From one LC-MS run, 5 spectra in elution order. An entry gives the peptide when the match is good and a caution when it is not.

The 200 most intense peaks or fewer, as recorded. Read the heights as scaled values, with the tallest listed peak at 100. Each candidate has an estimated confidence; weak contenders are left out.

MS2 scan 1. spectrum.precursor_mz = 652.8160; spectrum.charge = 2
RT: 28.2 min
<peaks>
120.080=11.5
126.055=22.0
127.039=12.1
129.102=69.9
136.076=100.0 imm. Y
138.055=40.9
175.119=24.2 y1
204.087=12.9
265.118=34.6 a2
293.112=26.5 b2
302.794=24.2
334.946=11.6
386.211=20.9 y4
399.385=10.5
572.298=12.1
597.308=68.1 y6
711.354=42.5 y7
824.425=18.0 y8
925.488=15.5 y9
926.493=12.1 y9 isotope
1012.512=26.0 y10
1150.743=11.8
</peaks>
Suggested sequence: YESTLNPNGPGR, probability 99%

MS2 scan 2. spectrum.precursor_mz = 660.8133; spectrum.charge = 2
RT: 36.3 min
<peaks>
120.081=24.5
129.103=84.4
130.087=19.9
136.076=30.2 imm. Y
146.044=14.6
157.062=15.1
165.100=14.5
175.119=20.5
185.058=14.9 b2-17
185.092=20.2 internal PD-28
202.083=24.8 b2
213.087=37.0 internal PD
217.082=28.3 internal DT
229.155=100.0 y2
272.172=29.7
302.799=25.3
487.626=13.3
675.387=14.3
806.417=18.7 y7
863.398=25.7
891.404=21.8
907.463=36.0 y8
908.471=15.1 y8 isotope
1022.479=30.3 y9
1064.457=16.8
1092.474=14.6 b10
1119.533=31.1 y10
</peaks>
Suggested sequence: SNPDTSNRGYPL, probability 90%

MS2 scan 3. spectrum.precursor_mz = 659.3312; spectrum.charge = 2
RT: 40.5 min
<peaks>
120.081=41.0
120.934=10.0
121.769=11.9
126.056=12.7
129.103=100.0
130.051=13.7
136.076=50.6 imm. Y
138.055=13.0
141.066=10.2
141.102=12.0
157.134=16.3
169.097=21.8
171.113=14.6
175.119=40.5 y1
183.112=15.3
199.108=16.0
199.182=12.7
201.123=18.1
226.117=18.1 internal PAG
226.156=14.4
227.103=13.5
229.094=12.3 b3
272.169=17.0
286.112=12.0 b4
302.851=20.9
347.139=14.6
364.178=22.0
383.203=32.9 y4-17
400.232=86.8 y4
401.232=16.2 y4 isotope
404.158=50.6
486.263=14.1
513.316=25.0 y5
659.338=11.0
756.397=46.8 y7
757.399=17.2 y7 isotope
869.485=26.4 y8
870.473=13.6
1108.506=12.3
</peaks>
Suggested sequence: GGNGYINEIPAGR, probability 99%

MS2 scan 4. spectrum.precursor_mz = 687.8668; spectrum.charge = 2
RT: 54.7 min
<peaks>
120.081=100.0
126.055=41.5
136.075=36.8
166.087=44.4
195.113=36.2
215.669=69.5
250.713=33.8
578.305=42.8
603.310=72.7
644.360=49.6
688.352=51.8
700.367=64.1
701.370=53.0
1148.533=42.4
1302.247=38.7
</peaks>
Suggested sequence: unknown

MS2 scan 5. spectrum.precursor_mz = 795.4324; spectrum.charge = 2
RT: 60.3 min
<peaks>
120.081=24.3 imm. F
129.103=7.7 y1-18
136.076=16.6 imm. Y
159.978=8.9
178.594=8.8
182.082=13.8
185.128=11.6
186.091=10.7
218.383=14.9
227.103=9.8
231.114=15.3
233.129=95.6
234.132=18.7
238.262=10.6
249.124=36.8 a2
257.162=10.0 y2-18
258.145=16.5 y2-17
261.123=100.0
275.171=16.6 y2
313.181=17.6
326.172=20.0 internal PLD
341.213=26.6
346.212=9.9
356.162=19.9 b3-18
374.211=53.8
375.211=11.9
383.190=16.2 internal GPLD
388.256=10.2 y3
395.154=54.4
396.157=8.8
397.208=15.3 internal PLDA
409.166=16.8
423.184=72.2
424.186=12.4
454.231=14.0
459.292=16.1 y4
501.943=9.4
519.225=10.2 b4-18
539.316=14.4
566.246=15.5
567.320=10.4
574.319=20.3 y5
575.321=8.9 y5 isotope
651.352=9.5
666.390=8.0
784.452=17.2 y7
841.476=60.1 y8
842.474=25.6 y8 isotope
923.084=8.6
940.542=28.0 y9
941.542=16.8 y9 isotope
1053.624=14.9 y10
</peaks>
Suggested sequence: EFPYLVGPLDAIQK, probability 99%

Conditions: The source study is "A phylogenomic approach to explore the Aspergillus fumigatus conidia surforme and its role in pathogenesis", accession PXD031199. The sample: material: conidial surface peptides (trypsin shaving); medium: potato dextrose agar. Enzyme used for proteolysis: trypsin. The measurements were made on Q Exactive HF.